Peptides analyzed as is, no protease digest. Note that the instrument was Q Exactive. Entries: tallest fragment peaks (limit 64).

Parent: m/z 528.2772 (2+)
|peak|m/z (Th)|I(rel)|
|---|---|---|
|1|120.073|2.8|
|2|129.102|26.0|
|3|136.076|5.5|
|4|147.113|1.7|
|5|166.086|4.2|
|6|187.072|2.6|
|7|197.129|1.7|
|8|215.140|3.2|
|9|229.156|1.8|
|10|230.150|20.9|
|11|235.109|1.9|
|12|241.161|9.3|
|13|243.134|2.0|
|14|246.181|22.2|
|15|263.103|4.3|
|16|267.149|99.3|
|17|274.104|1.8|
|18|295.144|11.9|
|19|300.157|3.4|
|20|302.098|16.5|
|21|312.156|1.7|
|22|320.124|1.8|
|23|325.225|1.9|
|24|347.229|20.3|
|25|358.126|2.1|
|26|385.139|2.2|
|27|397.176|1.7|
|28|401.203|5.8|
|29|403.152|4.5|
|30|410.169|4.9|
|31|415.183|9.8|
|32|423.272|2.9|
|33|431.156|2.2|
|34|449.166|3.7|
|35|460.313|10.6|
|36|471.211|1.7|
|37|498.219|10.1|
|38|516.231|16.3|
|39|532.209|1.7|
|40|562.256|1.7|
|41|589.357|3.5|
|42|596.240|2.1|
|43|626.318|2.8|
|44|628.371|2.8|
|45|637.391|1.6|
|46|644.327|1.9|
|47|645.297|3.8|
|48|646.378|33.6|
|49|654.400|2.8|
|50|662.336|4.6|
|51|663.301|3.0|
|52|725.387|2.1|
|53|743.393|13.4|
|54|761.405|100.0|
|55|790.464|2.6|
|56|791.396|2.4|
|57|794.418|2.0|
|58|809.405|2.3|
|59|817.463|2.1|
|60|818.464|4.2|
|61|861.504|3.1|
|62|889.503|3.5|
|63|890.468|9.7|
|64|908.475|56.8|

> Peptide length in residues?
Residues: 9.

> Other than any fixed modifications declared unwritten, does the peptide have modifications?
No, nothing to report.

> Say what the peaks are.
246.181: y2 +KV
347.229: y3 +T
460.313: y4 +L
589.357: y5 +E
646.378: y6 +G
761.405: y7 +D
908.475: y8 +F
295.144: b2 +FF
410.169: b3 +D
596.240: b5 +GE
229.156: y2-NH3
628.371: y6-H2O
743.393: y7-H2O
890.468: y8-H2O
267.149: a2
187.072: internal-GE
197.129: internal-LT-H2O
215.140: internal-LT
230.150: internal-TK
235.109: internal-FD-CO
243.134: internal-EL
263.103: internal-FD
300.157: internal-GEL
302.098: internal-DGE
320.124: internal-FDG
401.203: internal-GELT
415.183: internal-DGEL
449.166: internal-FDGE

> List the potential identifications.
FFDGELTKV 0.99

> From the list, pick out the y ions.
y2, y3, y4, y5, y6, y7 and y8.